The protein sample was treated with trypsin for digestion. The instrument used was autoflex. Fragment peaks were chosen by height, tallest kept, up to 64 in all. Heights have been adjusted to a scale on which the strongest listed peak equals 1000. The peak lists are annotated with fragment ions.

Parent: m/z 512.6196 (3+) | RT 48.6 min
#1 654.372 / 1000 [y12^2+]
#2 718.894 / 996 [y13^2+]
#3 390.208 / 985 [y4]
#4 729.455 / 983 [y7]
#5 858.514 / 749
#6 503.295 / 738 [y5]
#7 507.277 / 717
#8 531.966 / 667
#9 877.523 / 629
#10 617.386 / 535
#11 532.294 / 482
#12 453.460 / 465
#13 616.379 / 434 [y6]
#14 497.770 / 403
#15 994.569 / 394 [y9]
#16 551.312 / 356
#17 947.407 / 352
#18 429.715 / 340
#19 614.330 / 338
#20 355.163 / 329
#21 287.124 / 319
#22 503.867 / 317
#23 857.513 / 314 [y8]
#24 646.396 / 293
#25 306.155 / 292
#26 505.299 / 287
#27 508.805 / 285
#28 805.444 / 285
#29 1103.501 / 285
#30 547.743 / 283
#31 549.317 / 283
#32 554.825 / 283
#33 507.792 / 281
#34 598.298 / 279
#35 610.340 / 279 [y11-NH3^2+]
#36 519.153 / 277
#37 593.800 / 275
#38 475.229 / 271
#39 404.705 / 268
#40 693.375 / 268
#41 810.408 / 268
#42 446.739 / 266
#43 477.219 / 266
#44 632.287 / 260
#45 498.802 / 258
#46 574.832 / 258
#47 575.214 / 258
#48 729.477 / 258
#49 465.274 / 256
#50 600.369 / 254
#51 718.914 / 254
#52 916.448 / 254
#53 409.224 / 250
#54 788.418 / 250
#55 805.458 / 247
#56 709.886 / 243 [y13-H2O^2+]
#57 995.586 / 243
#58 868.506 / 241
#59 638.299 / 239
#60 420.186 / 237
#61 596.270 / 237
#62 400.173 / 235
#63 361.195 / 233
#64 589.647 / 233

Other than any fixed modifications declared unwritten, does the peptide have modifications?
The answer is no.

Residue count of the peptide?
It has 14 residues.

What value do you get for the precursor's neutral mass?
From (m/z − 1.00728) × 3 we get 1534.837 Da.

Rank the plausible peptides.
VEAELHQLLLASGR
Reliability: very strong

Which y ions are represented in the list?
y4, y5, y6, y7, y8, y9, y12 and y13.

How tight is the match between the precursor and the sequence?
m/z (calc) = 512.6229; error = -6.4 ppm.